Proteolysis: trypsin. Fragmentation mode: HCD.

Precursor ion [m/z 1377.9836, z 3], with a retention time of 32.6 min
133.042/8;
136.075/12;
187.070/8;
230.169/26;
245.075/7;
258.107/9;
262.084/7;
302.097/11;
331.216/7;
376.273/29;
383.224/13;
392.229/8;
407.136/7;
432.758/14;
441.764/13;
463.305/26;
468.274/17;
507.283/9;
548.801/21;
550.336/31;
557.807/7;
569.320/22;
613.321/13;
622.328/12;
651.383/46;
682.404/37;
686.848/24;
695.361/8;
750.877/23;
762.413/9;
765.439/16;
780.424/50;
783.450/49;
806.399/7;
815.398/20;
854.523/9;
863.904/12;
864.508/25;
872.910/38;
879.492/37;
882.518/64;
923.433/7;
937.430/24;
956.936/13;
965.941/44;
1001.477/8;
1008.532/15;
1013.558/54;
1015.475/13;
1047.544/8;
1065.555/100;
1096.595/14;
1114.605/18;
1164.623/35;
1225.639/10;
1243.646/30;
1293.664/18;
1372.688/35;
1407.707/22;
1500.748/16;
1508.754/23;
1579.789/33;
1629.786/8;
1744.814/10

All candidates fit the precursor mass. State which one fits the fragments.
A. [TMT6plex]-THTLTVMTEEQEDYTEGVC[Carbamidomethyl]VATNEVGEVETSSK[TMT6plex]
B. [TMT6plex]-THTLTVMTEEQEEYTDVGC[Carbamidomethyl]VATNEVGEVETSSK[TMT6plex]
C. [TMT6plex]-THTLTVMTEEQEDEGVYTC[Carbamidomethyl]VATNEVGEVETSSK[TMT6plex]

The answer is [TMT6plex]-THTLTVMTEEQEDEGVYTC[Carbamidomethyl]VATNEVGEVETSSK[TMT6plex], option C.

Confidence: 99%
Assigned peaks: 376.27 -> y1 | 463.31 -> y2 | 550.34 -> y3 | 651.38 -> y4 | 780.42 -> y5 | 879.49 -> y6 | 1008.53 -> y7 | 1065.56 -> y8 | 1164.62 -> y9 | 1293.66 -> y10 | 1407.71 -> y11 | 1508.75 -> y12 | 1579.79 -> y13 | 331.22 -> b1 | 468.27 -> b2 | 569.32 -> b3 | 682.40 -> b4 | 783.45 -> b5 | 392.23 -> b5^2 | 882.52 -> b6 | 441.76 -> b6^2 | 1013.56 -> b7 | 507.28 -> b7^2 | 1114.61 -> b8 | 557.81 -> b8^2 | 1243.65 -> b9 | 622.33 -> b9^2 | 1372.69 -> b10 | 686.85 -> b10^2 | 1500.75 -> b11 | 750.88 -> b11^2 | 1629.79 -> b12 | 815.40 -> b12^2 | 1744.81 -> b13 | 872.91 -> b13^2 | 937.43 -> b14^2 | 965.94 -> b15^2 | 1015.48 -> b16^2 | 762.41 -> y5-H2O | 1047.54 -> y8-H2O | 765.44 -> b5-H2O | 383.22 -> b5-H2O^2 | 864.51 -> b6-H2O | 432.76 -> b6-H2O^2 | 1096.60 -> b8-H2O | 548.80 -> b8-H2O^2 | 1225.64 -> b9-H2O | 613.32 -> b9-H2O^2 | 806.40 -> b12-H2O^2 | 863.90 -> b13-H2O^2 | 956.94 -> b15-H2O^2 | 854.52 -> a6 | 187.07 -> int EG | 245.08 -> int ED | 258.11 -> int EQ | 262.08 -> int TC[Carbamidomethyl] | 302.10 -> int DEG | 133.04 -> Imm-C(cam) | 136.08 -> Imm-Y | 230.17 -> intact tag